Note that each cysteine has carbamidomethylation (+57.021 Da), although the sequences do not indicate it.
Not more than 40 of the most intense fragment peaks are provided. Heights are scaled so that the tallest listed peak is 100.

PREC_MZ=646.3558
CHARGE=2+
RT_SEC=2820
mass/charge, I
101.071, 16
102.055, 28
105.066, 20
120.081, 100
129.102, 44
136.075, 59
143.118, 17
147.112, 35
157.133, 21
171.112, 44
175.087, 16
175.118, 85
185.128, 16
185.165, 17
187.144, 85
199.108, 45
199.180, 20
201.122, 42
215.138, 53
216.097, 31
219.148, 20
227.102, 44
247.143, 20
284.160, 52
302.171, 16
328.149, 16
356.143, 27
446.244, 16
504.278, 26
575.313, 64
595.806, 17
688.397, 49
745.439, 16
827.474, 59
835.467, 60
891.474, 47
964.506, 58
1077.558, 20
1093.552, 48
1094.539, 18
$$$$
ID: TLSVPYLM[+15.9949]VPR 0.90
Formula: C59H98N14O16S; Calculated mass: 1290.7006 Da; Mass error: -2.7 ppm; Share of listed intensity explained: 32%
Peak assignments: y1 at 175.118; y7 at 891.474; y7(2+) at 446.244; b2 at 215.138; b3 at 302.171; y7-CH4SO at 827.474; b3-H2O at 284.160; a2 at 187.144; Imm-Y at 136.075

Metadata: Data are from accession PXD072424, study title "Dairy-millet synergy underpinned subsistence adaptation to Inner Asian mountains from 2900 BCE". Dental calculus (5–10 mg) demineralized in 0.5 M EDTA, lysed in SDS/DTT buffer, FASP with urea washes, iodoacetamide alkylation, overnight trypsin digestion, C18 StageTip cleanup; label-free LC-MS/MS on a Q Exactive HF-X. The sample: organism: Homo sapiens; material: dental calculus; extract: EDTA demineralization, FASP tryptic digest. The digesting enzyme was trypsin.